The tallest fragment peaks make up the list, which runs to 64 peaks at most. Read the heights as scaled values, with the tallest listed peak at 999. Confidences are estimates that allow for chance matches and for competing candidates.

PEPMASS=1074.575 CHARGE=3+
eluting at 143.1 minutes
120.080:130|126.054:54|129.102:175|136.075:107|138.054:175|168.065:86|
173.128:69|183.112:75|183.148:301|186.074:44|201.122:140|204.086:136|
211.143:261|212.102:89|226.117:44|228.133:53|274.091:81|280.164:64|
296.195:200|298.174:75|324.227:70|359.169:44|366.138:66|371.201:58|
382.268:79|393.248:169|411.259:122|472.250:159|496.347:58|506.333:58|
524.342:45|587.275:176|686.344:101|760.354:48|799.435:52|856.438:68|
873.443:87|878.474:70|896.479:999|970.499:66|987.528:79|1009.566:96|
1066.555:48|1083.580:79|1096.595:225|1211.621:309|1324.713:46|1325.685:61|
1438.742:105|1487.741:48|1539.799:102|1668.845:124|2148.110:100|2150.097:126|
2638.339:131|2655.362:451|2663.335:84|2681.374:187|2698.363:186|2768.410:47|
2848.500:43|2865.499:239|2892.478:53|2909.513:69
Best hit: ISLPLPNFSSLNLR(+0.98)ETNLDSLPLVDTHSK (50%) / ISLPLPNFSSLN(+0.98)LRETNLDSLPLVDTHSK (30%) / ISLPLPN(+0.98)FSSLNLRETNLDSLPLVDTHSK (10%)
Same sequence; the site is what is uncertain.
Protein: Vimentin (VIM, P08670)
Interpreted peaks for the leading candidate:
* 371.201 = y3
* 472.250 = y4
* 587.275 = y5
* 686.344 = y6
* 799.435 = y7
* 896.479 = y8
* 1009.566 = y9
* 1096.595 = y10
* 1211.621 = y11
* 1324.713 = y12
* 1438.742 = y13
* 1539.799 = y14
* 1668.845 = y15
* 1083.580 = y19++
* 2698.363 = y24
* 201.122 = b2
* 411.259 = b4
* 524.342 = b5
* 129.102 = y1-H2O
* 878.474 = y8-H2O
* 2148.110 = y19-H2O
* 183.112 = b2-H2O
* 296.195 = b3-H2O
* 393.248 = b4-H2O
* 506.333 = b5-H2O
* 173.128 = a2
* 496.347 = a5
* 183.148 = int. LP-CO
* 211.143 = int. LP
* 212.102 = int. PN
* 228.133 = int. LN
* 280.164 = int. SLP-H2O
* 298.174 = int. SLP
* 324.227 = int. LPL
* 359.169 = int. PNF
* 120.080 = imm(F)

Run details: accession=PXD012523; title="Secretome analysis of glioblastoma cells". The sample under study is from Homo sapiens. Sample conditions: strain: LN308 glioblastoma cell line; material: conditioned medium (secretome); medium: serum-free DMEM; extract: ethanol-precipitated proteins, tryptic digest. Digestion: trypsin. MS/MS acquired on Q Exactive.